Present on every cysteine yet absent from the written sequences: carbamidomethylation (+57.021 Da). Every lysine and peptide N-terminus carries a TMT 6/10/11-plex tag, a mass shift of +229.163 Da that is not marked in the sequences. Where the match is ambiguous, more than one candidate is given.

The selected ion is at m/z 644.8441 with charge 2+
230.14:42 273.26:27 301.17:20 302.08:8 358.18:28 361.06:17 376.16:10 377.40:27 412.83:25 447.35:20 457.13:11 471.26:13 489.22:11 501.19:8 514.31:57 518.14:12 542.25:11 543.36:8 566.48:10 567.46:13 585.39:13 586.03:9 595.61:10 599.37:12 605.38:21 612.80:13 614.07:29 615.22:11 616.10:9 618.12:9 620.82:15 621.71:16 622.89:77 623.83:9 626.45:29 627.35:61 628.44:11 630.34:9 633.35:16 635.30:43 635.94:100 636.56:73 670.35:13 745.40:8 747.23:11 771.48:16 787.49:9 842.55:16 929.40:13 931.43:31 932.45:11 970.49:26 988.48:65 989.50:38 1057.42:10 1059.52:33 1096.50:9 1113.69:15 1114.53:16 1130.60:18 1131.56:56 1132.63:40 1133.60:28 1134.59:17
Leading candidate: AGPSGATAGASGR
Certainty: 99%
Competing matches: none
Mods: only the fixed ones
Formula: C49[13C]4H90N17[15N]O19
Intensity explained: 38%
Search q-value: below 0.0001
From protein: Proline-rich protein 12 (PRR12, Q9ULL5)
Order not fixed by the main ion series: P3-S4, G9-A10
Identified fragments:
273.26: a1
301.17: b1
358.18: b2
447.35: y5
501.19: y6-NH3
514.31: a4
518.14: y6
542.25: b4
599.37: b5
635.94: precursor-H2O^2
670.35: b6
747.23: y9
771.48: b7
842.55: b8
931.43: y11
932.45: y11 13C
970.49: b10
988.48: y12
989.50: y12 13C
1057.42: b11
1096.50: b12-H2O
1114.53: b12

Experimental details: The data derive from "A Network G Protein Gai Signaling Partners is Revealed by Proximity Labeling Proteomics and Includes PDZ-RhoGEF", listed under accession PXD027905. The sample originates from Homo sapiens. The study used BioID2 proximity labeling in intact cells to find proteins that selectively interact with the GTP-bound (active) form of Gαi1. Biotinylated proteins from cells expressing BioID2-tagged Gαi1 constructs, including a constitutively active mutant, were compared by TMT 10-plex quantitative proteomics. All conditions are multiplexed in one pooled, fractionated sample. Cleavage enzyme: trypsin. The measurements used Orbitrap Fusion as the mass spectrometer and CID for fragmentation. Fragment m/z values are accurate only to about 0.5.